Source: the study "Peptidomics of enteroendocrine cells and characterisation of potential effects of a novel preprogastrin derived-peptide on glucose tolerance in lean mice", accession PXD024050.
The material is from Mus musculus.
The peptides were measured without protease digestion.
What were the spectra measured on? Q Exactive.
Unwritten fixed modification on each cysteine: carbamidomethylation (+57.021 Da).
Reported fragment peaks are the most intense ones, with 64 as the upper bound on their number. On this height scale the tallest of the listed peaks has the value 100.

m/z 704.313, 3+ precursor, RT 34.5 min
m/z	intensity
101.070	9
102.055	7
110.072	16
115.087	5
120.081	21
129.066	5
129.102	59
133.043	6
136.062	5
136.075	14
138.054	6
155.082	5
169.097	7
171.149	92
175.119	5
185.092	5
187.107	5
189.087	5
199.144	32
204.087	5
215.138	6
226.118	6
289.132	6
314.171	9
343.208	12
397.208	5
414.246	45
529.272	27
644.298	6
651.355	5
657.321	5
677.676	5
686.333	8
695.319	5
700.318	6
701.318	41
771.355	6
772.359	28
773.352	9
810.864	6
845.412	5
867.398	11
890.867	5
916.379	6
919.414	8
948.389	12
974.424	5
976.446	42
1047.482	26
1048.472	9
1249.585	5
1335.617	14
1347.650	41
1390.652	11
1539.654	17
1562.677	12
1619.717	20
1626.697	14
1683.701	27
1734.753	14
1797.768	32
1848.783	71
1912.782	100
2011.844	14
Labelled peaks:
343.208	y3
414.246	y4
529.272	y5
644.298	y6
701.318	y7
772.359	y8
919.414	y9
976.446	y10
1047.482	y11
1335.617	y13
1539.654	y15
1626.697	y16
1683.701	y17
1797.768	y18
1912.782	y19
2011.844	y20
199.144	b2
314.171	b3
1619.717	y17-CH4SO
890.867	y18-NH3++
1848.783	y19-CH4SO
948.389	y19-NH3++
171.149	a2
101.070	int AG-CO
129.066	int AG
169.097	int AP
289.132	int CK
120.081	Imm-F
133.043	Imm-C(cam)
Ranked matches:
- VVDNGSGM[+15.9949]CKAGFAGDDAPRA: 0.98
PTMs: oxidation on M8
Chemical formula: C85H135N27O32S2
Explained intensity: 69%
Source protein: Actin, cytoplasmic 1 (Actb, P60710)
Residues whose order the peaks leave open: G7-M8, C9-K10, P19-A21